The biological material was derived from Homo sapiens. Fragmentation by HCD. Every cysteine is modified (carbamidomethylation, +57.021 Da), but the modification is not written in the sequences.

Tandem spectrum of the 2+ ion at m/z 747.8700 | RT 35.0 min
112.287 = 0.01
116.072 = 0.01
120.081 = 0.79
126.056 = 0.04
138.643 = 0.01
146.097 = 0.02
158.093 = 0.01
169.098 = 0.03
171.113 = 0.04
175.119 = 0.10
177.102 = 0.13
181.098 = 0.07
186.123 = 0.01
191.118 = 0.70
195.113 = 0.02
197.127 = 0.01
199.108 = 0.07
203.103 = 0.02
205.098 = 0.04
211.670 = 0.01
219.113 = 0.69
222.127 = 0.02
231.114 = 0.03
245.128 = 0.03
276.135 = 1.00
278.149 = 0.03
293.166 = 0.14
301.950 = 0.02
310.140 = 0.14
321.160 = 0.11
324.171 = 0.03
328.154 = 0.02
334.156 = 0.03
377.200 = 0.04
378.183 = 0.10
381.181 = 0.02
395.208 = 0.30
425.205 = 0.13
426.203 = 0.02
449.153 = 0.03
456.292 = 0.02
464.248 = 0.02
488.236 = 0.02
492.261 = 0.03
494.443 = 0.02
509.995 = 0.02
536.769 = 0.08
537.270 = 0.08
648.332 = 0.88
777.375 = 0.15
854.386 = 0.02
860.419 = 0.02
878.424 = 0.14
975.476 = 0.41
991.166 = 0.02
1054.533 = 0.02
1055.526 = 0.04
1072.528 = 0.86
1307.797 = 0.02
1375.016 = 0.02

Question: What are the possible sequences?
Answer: AFGFPPTEPSSTTR [0.90]

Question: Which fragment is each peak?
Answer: y(1) at 175.119, y(4) at 464.248, y(6) at 648.332, y(7) at 777.375, y(8) at 878.424, y(9) at 975.476, y(9)++ at 488.236, y(10) at 1072.528, y(10)++ at 536.769, b(2) at 219.113, b(3) at 276.135, y(1)-NH3 at 158.093, y(8)-H2O at 860.419, a(2) at 191.118, int(PT-CO) at 171.113, int(FG-CO) at 177.102, int(PT-H2O) at 181.098, int(PP) at 195.113, int(PT) at 199.108, int(TT) at 203.103, int(FG) at 205.098, int(FP) at 245.128, int(PTE-H2O) at 310.140, int(PTE) at 328.154, int(PPTE) at 425.205, imm(F) at 120.081, y(10)++ isotope at 537.270